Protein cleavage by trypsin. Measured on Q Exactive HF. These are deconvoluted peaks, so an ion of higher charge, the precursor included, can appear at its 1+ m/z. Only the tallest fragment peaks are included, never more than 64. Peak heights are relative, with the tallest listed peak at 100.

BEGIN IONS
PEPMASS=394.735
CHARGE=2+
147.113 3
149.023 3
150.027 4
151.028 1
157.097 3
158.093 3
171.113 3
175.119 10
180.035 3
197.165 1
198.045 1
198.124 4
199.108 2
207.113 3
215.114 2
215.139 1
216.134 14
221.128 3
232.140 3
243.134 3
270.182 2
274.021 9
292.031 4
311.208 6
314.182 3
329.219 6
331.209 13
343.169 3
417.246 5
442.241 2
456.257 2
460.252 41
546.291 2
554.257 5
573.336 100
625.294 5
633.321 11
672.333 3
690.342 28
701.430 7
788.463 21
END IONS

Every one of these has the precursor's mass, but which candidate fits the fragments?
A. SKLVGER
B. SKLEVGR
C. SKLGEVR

SKLEVGR, labeled B. Matched fragment ions of the b and y series: 6 for A, 8 for B and 6 for C.

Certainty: confident, 99%
Fragment assignments: 157.097: int. VG | 158.093: y1-17 | 175.119: y1 | 198.124: b2-18 | 199.108: b2-17 | 215.114: y2-17 | 215.139: int. LE-28 | 216.134: b2 | 232.140: y2 | 243.134: int. LE | 311.208: b3-18 | 314.182: y3-17 | 329.219: b3 | 331.209: y3 | 442.241: y4-18 | 460.252: y4 | 573.336: y5 | 701.430: y6 | 788.463: parent